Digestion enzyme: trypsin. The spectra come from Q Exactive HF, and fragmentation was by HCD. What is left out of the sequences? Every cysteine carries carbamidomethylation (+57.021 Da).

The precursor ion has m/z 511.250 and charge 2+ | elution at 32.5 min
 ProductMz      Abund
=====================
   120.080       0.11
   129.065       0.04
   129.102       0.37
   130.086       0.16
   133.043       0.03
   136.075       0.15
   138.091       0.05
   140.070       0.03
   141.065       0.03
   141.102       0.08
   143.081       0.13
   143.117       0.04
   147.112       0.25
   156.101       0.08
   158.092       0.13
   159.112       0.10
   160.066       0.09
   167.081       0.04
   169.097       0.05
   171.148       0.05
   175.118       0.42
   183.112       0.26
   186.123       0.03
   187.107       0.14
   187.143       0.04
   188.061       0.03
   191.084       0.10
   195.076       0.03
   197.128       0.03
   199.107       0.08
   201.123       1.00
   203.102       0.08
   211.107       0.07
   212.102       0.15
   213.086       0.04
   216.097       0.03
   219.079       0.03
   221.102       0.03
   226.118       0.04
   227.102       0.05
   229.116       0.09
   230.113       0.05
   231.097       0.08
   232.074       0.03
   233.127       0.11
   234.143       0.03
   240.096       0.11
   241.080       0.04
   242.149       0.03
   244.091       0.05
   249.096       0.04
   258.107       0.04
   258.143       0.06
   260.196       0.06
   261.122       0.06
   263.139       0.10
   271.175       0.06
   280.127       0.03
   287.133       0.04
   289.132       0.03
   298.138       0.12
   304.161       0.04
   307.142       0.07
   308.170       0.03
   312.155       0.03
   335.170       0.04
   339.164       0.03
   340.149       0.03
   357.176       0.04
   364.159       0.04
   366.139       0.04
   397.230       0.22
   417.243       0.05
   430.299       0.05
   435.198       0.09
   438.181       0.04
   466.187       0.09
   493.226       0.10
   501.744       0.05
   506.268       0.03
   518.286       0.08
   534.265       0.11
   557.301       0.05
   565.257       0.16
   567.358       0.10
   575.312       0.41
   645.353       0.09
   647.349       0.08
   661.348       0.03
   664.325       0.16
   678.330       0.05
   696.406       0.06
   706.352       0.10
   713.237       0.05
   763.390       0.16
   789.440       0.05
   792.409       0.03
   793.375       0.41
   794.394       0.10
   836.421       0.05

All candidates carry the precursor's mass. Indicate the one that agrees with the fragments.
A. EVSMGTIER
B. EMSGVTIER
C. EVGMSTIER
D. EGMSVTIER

A fits best. b and y ion matches: 8 for A, 4 for B, 6 for C and 4 for D.

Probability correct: 0.99
Labelled peaks: 158.09 (y1-17), 175.12 (y1), 201.12 (a2), 211.11 (b2-18), 229.12 (b2), 287.13 (y2-17), 298.14 (b3-18), 304.16 (y2), 417.24 (y3), 518.29 (y4), 557.30 (y5-18), 575.31 (y5), 706.35 (y6), 793.38 (y7)